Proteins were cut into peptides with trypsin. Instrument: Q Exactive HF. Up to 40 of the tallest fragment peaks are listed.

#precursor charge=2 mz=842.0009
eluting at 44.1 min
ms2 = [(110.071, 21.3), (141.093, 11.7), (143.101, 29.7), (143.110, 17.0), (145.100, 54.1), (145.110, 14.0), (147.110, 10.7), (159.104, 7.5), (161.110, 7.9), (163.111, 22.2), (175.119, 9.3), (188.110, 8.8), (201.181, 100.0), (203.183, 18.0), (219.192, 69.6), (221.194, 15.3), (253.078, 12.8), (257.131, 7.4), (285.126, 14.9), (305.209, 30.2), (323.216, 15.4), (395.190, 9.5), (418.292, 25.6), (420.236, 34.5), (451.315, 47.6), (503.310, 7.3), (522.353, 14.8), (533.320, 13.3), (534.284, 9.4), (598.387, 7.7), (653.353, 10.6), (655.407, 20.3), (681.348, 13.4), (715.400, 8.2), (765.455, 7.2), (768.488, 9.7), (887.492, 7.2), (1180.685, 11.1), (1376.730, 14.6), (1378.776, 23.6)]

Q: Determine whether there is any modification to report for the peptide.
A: Yes. Modification(s): an iTRAQ 8-plex tag on the N-terminus and an iTRAQ 8-plex tag on K10.

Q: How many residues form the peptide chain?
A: Peptide length = 10 residues.

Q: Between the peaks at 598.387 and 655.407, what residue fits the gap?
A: Here the gap is 57.020, a match for glycine (G) with its residue mass of 57.021.

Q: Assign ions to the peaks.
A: 451.315 y1 | 503.310 b2 | 533.320 y7-H2O^2 | 598.387 y2 | 655.407 y3 | 715.400 b4 | 768.488 y4 | 1180.685 y8

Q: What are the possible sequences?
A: (itraq8)-PTPDLSLGFK(itraq8) [99%]